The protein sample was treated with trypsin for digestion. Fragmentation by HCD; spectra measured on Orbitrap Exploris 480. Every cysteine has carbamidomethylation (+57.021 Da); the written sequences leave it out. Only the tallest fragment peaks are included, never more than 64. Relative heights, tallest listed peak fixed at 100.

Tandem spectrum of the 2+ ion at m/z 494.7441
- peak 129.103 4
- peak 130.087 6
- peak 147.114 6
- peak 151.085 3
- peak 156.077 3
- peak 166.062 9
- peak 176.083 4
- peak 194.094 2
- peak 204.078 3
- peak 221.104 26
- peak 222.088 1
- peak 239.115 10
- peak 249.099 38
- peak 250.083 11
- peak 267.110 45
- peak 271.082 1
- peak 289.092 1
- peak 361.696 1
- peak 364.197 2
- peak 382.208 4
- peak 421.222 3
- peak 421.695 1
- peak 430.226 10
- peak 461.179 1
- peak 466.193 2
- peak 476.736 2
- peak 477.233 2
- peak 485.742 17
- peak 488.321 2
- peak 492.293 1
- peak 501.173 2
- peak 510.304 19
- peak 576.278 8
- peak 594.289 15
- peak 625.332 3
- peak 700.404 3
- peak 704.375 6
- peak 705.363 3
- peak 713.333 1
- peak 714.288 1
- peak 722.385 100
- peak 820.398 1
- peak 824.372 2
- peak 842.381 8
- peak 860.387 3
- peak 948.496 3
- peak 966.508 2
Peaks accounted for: 147.114 is y1 +K, 488.321 is y4 +VNK, 625.332 is y5 +D(na), 722.385 is y6 +P, 361.696 is y6++, 430.226 is y7++ +H, 267.110 is b2 +EH, 501.173 is b4 +PD(na), 714.288 is b6 +VN, 842.381 is b7 +K, 421.695 is b7++, 129.103 is y1-H2O, 130.087 is y1-NH3, 704.375 is y6-H2O, 705.363 is y6-NH3, 421.222 is y7-H2O++, 249.099 is b2-H2O, 824.372 is b7-H2O, 239.115 is a2, 485.742 is precursor-H2O++, 576.278 is internal PD(na)VNK
Shortlist: {"EHPDVNKK with a sodium ion in place of a proton (+21.982 Da); the site is not settled": "90%"}